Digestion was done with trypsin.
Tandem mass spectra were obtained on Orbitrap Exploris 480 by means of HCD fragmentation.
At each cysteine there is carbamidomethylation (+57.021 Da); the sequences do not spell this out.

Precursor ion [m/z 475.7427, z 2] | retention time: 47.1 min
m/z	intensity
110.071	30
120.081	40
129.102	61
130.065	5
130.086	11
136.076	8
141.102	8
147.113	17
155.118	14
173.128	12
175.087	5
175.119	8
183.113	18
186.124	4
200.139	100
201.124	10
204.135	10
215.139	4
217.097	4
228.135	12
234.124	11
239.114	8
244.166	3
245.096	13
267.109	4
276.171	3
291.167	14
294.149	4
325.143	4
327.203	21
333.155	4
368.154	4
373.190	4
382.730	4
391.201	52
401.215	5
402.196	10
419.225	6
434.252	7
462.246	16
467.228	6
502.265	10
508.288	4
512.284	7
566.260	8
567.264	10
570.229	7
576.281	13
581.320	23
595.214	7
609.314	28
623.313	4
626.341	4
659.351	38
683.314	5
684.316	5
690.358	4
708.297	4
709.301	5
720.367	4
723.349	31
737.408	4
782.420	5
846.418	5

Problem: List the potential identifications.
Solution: {"NIFGQPM(+15.99)K": "98%"}

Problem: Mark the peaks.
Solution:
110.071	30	unknown
120.081	40	imm. F
129.102	61	y1-H2O+
130.065	5	unknown
130.086	11	y1-NH3+
136.076	8	unknown
141.102	8	unknown
147.113	17	y1+
155.118	14	unknown
173.128	12	unknown
175.087	5	unknown
175.119	8	unknown
183.113	18	unknown
186.124	4	unknown
200.139	100	a2+
201.124	10	unknown
204.135	10	unknown
215.139	4	unknown
217.097	4	unknown
228.135	12	b2+
234.124	11	unknown
239.114	8	unknown
244.166	3	unknown
245.096	13	unknown
267.109	4	unknown
276.171	3	unknown
291.167	14	unknown
294.149	4	y2+
325.143	4	unknown
327.203	21	y3-CH4SO+
333.155	4	internal-FGQ
368.154	4	unknown
373.190	4	y3-H2O+
382.730	4	unknown
391.201	52	y3+
401.215	5	unknown
402.196	10	unknown
419.225	6	unknown
434.252	7	unknown
462.246	16	unknown
467.228	6	parent-NH3++
502.265	10	unknown
508.288	4	unknown
512.284	7	y5-CH4SO+
566.260	8	unknown
567.264	10	unknown
570.229	7	unknown
576.281	13	y5+
581.320	23	unknown
595.214	7	unknown
609.314	28	unknown
623.313	4	unknown
626.341	4	unknown
659.351	38	y6-CH4SO+
683.314	5	unknown
684.316	5	unknown
690.358	4	unknown
708.297	4	unknown
709.301	5	unknown
720.367	4	unknown
723.349	31	y6+
737.408	4	unknown
782.420	5	unknown
846.418	5	unknown

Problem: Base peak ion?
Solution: m/z 200.139 is labelled a2+, which refers to the first 2 residues (NI), charge 1+, minus CO.